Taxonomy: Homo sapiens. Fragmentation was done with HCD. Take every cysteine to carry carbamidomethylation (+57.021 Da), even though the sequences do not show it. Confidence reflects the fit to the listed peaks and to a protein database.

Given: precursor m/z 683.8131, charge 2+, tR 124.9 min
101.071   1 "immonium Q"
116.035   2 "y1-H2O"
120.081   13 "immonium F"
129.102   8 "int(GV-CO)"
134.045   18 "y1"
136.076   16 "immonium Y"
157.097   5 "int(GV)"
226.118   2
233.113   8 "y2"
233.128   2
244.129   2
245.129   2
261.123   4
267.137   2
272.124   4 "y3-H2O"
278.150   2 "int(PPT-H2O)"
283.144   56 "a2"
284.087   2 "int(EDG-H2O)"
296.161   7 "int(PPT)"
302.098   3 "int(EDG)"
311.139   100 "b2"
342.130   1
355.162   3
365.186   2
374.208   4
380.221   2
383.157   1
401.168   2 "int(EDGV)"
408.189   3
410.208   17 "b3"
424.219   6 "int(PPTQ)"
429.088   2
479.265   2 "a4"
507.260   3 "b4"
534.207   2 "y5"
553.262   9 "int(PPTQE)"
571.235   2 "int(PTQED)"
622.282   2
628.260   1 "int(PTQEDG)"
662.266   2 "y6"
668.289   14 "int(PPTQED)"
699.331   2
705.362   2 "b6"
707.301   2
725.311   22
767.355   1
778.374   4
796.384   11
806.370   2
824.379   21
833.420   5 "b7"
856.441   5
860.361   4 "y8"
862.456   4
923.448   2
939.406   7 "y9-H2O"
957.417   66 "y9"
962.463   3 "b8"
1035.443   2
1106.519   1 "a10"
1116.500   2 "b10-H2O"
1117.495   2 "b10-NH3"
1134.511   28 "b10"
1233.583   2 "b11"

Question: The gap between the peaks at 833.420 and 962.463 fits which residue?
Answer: The distance between the peaks is 129.043, which fits the residue mass of glutamate (E), 129.043.

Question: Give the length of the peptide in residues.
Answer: 12 residues in total.

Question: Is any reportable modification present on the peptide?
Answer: Negative.

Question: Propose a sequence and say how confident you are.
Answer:
#1 FYVPPTQEDGVD (confidence 99%)

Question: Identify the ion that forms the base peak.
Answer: The ion at m/z 311.139 is b2, corresponding to the first 2 residues (FY), charge 1+.

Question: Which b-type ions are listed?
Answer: b2, b3, b4, b6, b7, b8, b10 and b11.

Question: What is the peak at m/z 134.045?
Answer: m/z 134.045, ion y1, the last residue (D), charge 1+.